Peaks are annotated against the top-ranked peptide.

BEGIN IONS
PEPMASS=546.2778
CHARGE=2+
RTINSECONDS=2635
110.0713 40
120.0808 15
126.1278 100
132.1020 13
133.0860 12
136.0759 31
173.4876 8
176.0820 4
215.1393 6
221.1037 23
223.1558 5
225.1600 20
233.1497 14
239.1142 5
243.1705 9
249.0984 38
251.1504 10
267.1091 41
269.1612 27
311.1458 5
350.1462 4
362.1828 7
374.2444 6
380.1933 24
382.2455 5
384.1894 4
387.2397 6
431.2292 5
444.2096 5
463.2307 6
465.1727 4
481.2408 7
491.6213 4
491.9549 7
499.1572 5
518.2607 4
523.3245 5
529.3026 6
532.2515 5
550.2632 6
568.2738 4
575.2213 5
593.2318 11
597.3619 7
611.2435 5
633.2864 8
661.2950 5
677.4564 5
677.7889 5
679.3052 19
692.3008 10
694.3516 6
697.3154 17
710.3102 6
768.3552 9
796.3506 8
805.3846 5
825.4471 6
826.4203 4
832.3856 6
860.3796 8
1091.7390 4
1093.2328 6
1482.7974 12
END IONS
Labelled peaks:
  132.10 y1 +L
  269.16 y2 +H
  382.25 y3 +L
  825.45 y7
  267.11 b2 +EH
  611.24 b5 +TDQ
  710.31 b6 +V
  251.15 y2-H2O
  249.10 b2-H2O
  350.15 b3-H2O
  465.17 b4-H2O
  593.23 b5-H2O
  692.30 b6-H2O
  805.38 b7-H2O
  239.11 a2
  444.21 internal TDQV
  110.07 Imm-H
First choice: EHTDQVLHL (99%)
Modified residues: none
Precursor error: +0.3 ppm
Bond coverage: 5 of 8
Precursor neutral mass: 1090.541 Da
Probable co-eluting peptide: EHITSEYTL (2+, m/z 546.76): y2 233.15, b3 380.19, b4 481.24, b5 568.27, b6 697.32, y7 826.42, b7 860.38

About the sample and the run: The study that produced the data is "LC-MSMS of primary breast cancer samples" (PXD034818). Sample origin: Homo sapiens. Conditions of this sample: material: primary breast tumour tissue; clinical group: breast cancer; treatment: none (no chemotherapy before resection); extract: MHC class I-associated peptides. Protease digestion: not performed. MS used: Orbitrap Fusion.